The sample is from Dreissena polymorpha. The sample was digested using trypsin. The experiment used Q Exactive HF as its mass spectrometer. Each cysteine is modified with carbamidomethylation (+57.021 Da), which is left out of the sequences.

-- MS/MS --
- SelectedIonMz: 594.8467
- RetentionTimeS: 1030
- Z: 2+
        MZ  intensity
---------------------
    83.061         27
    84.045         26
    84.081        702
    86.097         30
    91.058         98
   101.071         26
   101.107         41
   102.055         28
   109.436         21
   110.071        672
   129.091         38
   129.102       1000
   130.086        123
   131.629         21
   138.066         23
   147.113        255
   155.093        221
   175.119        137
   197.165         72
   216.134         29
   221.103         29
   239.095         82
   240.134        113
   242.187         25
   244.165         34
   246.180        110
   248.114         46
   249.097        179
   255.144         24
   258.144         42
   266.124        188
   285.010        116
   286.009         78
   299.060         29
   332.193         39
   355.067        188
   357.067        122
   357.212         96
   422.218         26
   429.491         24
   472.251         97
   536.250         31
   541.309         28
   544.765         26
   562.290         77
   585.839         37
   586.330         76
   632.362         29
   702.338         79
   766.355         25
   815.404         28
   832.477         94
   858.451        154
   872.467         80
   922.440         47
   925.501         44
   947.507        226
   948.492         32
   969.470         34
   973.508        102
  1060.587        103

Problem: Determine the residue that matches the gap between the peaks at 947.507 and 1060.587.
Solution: It works out to 113.080, which fits leucine or isoleucine (L/I) (residue mass 113.084).

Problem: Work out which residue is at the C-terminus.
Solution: Lysine, symbol K.

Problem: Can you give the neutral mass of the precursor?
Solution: 1187.679 Da; that is (m/z − 1.00728) times 2.

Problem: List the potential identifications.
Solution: KLDTVEKEVK - 0.99

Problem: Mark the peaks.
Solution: 147.113 y1, 246.180 y2, 632.362 y5, 832.477 y7, 947.507 y8, 1060.587 y9, 242.187 b2, 357.212 b3, 472.251 b8^2+, 129.102 y1-H2O, 130.086 y1-NH3, 925.501 b8-H2O, 101.107 a1, 585.839 prec-H2O^2+, 586.330 prec-NH3^2+, 84.045 Imm-E-H2O, 84.081 Imm-K-NH3, 86.097 Imm-L/I, 102.055 Imm-E

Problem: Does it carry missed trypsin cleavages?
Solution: Yes; the enzyme missed 2, after K1 and K7.

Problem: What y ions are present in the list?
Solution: y1, y2, y5, y7, y8 and y9.

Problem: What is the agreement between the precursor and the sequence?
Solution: The m/z calculates to 594.8454, so the error is +2.3 ppm.

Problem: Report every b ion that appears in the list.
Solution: b2, b3 and b8.